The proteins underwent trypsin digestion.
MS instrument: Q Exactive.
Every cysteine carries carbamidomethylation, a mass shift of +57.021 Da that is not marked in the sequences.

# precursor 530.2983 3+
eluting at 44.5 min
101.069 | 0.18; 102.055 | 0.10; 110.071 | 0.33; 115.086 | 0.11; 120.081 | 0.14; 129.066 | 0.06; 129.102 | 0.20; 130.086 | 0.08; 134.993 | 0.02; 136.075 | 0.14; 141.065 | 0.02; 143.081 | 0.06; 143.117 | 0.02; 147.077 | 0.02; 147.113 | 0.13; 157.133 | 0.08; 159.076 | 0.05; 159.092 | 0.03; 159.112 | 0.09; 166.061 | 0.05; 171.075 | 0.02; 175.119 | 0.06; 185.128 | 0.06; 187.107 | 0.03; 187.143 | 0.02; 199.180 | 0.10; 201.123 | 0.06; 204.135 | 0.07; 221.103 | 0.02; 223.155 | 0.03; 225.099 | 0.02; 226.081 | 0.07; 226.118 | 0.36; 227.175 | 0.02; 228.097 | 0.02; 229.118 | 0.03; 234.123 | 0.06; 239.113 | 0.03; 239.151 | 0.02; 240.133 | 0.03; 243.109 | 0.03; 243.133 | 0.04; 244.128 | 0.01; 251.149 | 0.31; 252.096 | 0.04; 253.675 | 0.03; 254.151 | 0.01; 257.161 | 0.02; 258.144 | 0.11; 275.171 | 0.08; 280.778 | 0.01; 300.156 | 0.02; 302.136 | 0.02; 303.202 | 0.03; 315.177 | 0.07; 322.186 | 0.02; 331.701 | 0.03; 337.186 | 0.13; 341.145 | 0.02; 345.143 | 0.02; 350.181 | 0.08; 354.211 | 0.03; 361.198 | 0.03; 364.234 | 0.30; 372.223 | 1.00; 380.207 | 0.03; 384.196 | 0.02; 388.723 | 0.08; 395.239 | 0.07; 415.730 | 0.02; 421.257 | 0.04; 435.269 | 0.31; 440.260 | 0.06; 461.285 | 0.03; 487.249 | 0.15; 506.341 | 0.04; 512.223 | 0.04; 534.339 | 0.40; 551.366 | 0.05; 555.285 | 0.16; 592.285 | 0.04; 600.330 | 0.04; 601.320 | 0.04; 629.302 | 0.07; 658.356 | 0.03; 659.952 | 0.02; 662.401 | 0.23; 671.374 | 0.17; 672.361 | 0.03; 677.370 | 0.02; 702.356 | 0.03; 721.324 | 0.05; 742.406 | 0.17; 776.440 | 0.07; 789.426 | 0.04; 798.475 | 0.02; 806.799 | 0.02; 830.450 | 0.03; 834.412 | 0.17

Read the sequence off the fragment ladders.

The neutral mass calculated from the precursor m/z 530.2983 and charge 3+ is 1587.873 Da.

y series, read from the C-terminus, beginning at water plus a proton (19.018):
y1 147.113: +128.095 = K
y2 275.171: +128.058 = Q
y3 372.223: +97.052 = P
y4 487.249: +115.026 = D
y5 600.330: +113.081 = L/I
y6 671.374: +71.044 = A
y7 742.406: +71.032 = A
The last y ion falls 846.47 short of MH+, which corresponds to residues left unassigned

b series, N-terminal end first, starting from the mass of a proton (1.007):
b2 251.149: +250.142 = a gap, perhaps H + L/I
b3 364.234: +113.085 = L/I
b4 435.269: +71.035 = A
b5 534.339: +99.070 = V
b6 662.401: +128.062 = Q
b7 776.440: +114.039 = N

b 776.440 plus y 742.406 differs from the neutral mass plus two protons by 71.04 = A

Putting the steps together: <gap 250.142>LAVQNAAALDPQK. This is not a full sequence. L = Leu or Ile.

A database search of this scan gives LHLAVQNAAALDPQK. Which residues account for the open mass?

- LH: calculated 250.143, observed 250.142
Peptide mass: 1587.873 Da (calculated).

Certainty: 99%
Ions assigned: 101.069: Imm-Q, 110.071: Imm-H, 115.086: int. AA-CO, 129.102: y1-H2O, 130.086: y1-NH3, 143.081: int. AA, 147.113: y1, 157.133: int. LA-CO, 185.128: int. LA, 201.123: int. LD-CO, 223.155: a2, 226.118: int. PQ, 229.118: int. LD, 243.109: int. QN, 244.128: y4^2, 251.149: b2, 257.161: y2-H2O, 258.144: y2-NH3, 275.171: y2, 300.156: int. ALD, 322.186: int. HLA, 331.701: b6^2, 341.145: int. DPQ, 354.211: y3-H2O, 364.234: b3, 372.223: y3, 380.207: b7-NH3^2, 388.723: b7^2, 415.730: b8-NH3^2, 421.257: int. HLAV, 435.269: b4, 487.249: y4, 506.341: a5, 534.339: b5, 600.330: y5, 662.401: b6, 671.374: y6, 742.406: y7, 776.440: b7, 830.450: b8-NH3